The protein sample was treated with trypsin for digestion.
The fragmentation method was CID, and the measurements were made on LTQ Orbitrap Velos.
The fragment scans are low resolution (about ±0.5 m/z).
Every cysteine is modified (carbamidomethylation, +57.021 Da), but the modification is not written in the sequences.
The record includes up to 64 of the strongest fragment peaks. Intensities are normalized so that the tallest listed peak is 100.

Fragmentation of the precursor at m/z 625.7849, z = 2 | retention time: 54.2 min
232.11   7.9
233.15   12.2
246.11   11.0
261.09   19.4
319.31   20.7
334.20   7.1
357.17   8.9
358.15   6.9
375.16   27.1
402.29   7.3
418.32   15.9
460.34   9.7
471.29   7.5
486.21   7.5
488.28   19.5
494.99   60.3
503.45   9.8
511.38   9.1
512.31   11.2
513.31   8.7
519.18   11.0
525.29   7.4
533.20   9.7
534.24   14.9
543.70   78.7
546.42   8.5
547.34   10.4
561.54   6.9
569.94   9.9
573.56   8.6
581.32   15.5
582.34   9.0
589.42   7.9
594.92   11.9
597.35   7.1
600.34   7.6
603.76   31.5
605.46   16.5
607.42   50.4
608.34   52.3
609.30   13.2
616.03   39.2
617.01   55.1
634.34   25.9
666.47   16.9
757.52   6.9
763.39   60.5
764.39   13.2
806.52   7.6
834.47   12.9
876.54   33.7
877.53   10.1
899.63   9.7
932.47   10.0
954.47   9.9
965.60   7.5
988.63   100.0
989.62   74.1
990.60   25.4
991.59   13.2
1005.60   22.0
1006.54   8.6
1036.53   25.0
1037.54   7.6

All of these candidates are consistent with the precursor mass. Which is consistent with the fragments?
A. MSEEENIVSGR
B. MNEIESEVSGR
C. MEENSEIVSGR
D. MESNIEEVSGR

MNEIESEVSGR, labeled B.

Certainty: high
What each peak is:
  232.11 y(2)
  246.11 b(2)
  319.31 y(3)
  357.17 b(3)-H2O
  375.16 b(3)
  418.32 y(4)
  460.34 a(4)
  471.29 b(4)-NH3
  488.28 b(4)
  503.45 y(9)^2+
  547.34 y(5)
  589.42 a(5)
  600.34 b(5)-NH3
  617.01 p-H2O^2+
  634.34 y(6)
  763.39 y(7)
  764.39 y(7) isotope
  876.54 y(8)
  877.53 y(8) isotope
  932.47 b(8)
  1005.60 y(9)
  1006.54 y(9) isotope